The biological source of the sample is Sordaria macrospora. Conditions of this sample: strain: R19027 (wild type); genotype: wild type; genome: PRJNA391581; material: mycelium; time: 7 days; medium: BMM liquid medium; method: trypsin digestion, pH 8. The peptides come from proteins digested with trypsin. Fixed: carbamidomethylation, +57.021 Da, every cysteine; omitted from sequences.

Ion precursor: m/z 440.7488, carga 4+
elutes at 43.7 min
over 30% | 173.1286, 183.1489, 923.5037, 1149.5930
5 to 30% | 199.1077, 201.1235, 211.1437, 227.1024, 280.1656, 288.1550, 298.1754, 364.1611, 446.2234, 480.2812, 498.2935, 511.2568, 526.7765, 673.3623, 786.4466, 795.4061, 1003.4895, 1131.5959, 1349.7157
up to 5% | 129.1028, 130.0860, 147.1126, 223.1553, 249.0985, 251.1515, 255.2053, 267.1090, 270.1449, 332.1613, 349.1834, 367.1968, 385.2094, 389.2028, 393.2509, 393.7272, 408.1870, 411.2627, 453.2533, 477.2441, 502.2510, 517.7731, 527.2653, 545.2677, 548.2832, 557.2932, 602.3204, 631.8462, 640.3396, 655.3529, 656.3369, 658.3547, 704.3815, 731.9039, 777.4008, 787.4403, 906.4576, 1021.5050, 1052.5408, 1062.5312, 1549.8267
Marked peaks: 129.1028: y1-H2O, 130.0860: y1-NH3, 147.1126: y1, 173.1286: internal-IS-CO, 183.1489: a2, 199.1077: internal-PE-CO, 201.1235: internal-IS, 211.1437: b2, 223.1553: internal-HL-CO, 227.1024: internal-PE, 249.0985: internal-EH-H2O, 251.1515: internal-HL, 267.1090: internal-EH, 270.1449: internal-SIS-H2O, 280.1656: b3-H2O, 288.1550: internal-SIS, 298.1754: b3, 364.1611: internal-PEH, 385.2094: y7-NH3 2+, 393.2509: b4-H2O, 393.7272: y7 2+, 411.2627: b4, 446.2234: y4, 453.2533: y8-H2O 2+, 477.2441: internal-LPEH, 480.2812: b5-H2O, 498.2935: b5, 517.7731: y9-H2O 2+, 526.7765: y9 2+, 548.2832: internal-PEHLA, 602.3204: y5, 631.8462: y11 2+, 655.3529: y6-H2O, 656.3369: y6-NH3, 673.3623: y6, 704.3815: internal-PEHLAR, 731.9039: y13 2+, 786.4466: y7, 923.5037: y8, 1052.5408: y9, 1131.5959: y10-H2O, 1149.5930: y10, 1349.7157: y12, 1549.8267: y14
Peptide call: PISISLPEHLARPSDK
Assignment confidence: 0.99
PTMs: none
Molecular formula: C78H130N22O24
Calculated monoisotopic mass: 1758.9628 Da
Precursor error: +1.8 ppm
Share of listed intensity explained: 87%
Cleavages seen: 12 of 15
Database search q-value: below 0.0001
Organism: Sordaria macrospora
Precursor neutral mass: 1758.966 Da
Peptide ends: one end was not made by the enzyme